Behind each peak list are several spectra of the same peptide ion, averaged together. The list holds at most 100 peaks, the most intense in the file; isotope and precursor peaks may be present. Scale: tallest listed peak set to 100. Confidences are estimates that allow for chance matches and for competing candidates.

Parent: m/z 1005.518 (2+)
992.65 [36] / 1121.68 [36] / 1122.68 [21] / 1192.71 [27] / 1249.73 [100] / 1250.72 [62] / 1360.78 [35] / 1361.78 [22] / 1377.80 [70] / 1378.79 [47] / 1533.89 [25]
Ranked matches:
1. LTDFGVQGAESNNILYLR (confidence 0.90)
Chemical formula: C89H140N24O29
Bonds covered: 6 of 17
Identified fragments: 1249.73: y11, 1377.80: y12, 1250.72: y11+i, 1378.79: y12+i, 992.65: y8, 1121.68: y9, 1360.78: y12-NH3, 1192.71: y10, 1533.89: y14, 1361.78: y12-NH3+i, 1122.68: y9+i

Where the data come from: In terms of species, the sample is from Zea mays. Fragmentation = HCD. The fragment scans are low resolution (about ±0.5 m/z).